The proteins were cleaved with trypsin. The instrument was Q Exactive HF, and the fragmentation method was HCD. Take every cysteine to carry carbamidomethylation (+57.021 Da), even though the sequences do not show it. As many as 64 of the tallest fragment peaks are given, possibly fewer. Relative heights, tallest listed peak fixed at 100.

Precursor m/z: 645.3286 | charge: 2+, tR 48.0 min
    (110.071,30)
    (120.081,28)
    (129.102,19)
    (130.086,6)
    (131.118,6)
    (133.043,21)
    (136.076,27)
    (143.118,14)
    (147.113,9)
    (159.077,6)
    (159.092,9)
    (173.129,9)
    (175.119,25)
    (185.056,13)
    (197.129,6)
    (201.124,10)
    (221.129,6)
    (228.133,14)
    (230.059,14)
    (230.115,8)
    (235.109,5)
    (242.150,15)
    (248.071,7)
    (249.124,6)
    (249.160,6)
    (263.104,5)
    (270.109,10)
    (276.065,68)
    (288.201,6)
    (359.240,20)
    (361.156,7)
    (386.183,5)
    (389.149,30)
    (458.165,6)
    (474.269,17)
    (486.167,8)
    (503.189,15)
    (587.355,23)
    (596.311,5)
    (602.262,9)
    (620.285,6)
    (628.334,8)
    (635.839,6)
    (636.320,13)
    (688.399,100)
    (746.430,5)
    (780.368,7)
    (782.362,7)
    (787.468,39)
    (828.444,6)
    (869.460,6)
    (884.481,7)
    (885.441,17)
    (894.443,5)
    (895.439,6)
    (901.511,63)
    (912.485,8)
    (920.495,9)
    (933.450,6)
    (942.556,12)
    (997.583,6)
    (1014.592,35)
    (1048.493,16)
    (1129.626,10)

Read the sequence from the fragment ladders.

Precursor (2+) at m/z 645.3286: neutral mass 1288.643 Da.

In the y series, reading runs from the C-terminus and begins at water plus a proton (19.018):
y1 175.119: +156.101 = R
y2 288.201: +113.082 = L/I
y3 359.240: +71.039 = A
y4 474.269: +115.029 = D
y5 587.355: +113.086 = L/I
y6 688.399: +101.044 = T
y7 787.468: +99.069 = V
y8 901.511: +114.043 = N
y9 1014.592: +113.081 = L/I
y10 1129.626: +115.034 = D
From: last y ion; to: whole peptide (MH+); difference: 160.02 = C(+57.02)

b ions, from the N-terminus, starting at a proton (1.007):
b2 276.065: +275.058 = a gap that could be C(+57.02) + D
b3 389.149: +113.084 = L/I
b4 503.189: +114.040 = N
b5 602.262: +99.073 = V

The assignment is CDLNVTLDALR, and calculation gives its mass as 1288.645 Da. The mass differences alone cannot distinguish L from I.

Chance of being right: 0.99
Labelled peaks:
  133.04 a1
  173.13 internal VT-28
  175.12 y1
  201.12 internal VT
  228.13 internal LN
  248.07 a2
  276.07 b2
  288.20 y2
  359.24 y3
  361.16 a3
  389.15 b3
  474.27 y4
  486.17 b4-17
  503.19 b4
  587.36 y5
  602.26 b5
  636.32 p-18(2+)
  688.40 y6
  787.47 y7
  884.48 y8-17
  901.51 y8
  1014.59 y9
  1129.63 y10